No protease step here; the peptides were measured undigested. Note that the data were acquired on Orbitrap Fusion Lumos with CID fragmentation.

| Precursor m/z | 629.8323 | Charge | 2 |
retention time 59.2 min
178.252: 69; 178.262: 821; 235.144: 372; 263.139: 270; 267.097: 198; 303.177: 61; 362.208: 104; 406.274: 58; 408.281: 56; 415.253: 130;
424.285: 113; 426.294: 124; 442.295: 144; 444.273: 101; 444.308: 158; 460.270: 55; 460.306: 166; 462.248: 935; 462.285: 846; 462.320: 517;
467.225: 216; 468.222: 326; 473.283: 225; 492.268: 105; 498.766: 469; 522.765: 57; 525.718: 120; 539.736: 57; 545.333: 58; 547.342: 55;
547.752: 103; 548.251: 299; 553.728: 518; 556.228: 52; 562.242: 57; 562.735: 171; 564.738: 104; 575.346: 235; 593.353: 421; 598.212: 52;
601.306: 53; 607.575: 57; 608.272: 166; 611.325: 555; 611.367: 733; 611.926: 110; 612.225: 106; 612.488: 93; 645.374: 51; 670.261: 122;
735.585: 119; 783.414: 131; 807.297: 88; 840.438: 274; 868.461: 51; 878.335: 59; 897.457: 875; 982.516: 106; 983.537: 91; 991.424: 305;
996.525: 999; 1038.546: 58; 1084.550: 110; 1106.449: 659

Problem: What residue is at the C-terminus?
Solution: Residue: arginine (R).

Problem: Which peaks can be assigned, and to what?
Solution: 303.177: y2 +QR; 473.283: y4 +GI; 783.414: y6 +YF; 840.438: y7 +G; 897.457: y8 +G; 996.525: y9 +V; 498.766: y9^2; 263.139: b2 +YV; 362.208: b3 +V; 1084.550: b10; 235.144: a2

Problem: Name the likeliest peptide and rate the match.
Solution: YVVGGYFGIQR
Estimated probability: 0.99
Competing matches: n/a

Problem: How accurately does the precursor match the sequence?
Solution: Computed m/z 629.8326, giving -0.4 ppm error.

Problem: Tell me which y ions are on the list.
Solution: y2, y4, y6, y7, y8 and y9.

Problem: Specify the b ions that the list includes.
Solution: b2, b3 and b10.